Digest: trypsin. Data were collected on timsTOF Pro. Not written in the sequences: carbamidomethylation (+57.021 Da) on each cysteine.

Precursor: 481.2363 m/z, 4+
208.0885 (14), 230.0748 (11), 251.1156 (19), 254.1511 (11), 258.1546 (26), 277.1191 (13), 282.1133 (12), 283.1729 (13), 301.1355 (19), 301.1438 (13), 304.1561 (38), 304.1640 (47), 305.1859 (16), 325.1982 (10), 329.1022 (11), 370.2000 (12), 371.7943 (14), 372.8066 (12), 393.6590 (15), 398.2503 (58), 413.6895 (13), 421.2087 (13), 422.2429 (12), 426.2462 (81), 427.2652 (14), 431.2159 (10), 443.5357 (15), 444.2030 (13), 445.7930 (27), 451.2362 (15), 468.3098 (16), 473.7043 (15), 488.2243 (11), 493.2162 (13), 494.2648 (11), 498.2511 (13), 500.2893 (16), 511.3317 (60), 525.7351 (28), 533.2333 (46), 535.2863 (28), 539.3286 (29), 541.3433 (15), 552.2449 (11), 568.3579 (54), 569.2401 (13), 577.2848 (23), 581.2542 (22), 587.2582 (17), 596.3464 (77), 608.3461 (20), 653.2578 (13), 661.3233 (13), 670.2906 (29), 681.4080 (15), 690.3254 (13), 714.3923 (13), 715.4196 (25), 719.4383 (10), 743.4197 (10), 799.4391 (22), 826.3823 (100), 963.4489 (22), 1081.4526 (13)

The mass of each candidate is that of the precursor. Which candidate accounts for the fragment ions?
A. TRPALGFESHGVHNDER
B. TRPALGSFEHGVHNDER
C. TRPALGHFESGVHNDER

TRPALGFESHGVHNDER, labeled A. The number of matched b and y ions is 13 for A, 11 for B and 10 for C.

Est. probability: 0.99
Fragment matches: 826.3823 (y7) | 426.2462 (b4) | 596.3464 (b6) | 511.3317 (a5) | 398.2503 (a4) | 568.3579 (a6) | 304.1640 (y2) | 533.2333 (y4) | 670.2906 (y5) | 539.3286 (b5) | 525.7351 (y9²⁺) | 258.1546 (b2) | 715.4196 (a7) | 577.2848 (b11²⁺) | 963.4489 (y8) | 581.2542 (y10-H2O²⁺) | 473.7043 (y8-NH3²⁺) | 653.2578 (y5-NH3) | 277.1191 (internal-FE) | 413.6895 (y7²⁺) | 230.0748 (internal-ND) | 431.2159 (internal-HGVH) | 743.4197 (b7) | 325.1982 (internal-RPA)